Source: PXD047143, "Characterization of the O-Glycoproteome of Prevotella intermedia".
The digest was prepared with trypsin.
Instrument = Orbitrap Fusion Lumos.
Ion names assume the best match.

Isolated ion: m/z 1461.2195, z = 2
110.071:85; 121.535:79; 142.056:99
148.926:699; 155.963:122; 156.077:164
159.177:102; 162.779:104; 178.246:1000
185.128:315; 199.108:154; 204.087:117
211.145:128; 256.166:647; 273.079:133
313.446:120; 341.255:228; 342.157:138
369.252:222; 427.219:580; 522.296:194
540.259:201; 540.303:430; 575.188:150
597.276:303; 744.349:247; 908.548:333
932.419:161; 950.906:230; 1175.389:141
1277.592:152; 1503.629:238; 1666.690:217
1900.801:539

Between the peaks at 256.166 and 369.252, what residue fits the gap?
That is a gap of 113.086, so it matches leucine or isoleucine (L/I) (residue mass 113.084).

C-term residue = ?
It is histidine (H).

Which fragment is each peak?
[(156.077, "y1"), (342.157, "y2"), (540.259, "y4"), (597.276, "y5"), (744.349, "y6"), (932.419, "y8"), (1503.629, "y13"), (1666.690, "y14"), (1900.801, "y16"), (950.906, "y16 2+"), (185.128, "b2"), (256.166, "b3"), (369.252, "b4"), (908.548, "b9"), (341.255, "a4"), (199.108, "int(PT)"), (211.145, "int(IP)"), (427.219, "int(PTID)"), (540.303, "int(PTIDI)"), (110.071, "Imm-H")]

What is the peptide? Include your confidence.
IAAIPTIDIIPHYPDC[+57.0215]AQSTFGPTWH - 99%

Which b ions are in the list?
b2, b3, b4 and b9.

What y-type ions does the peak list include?
y1, y2, y4, y5, y6, y8, y13, y14 and y16.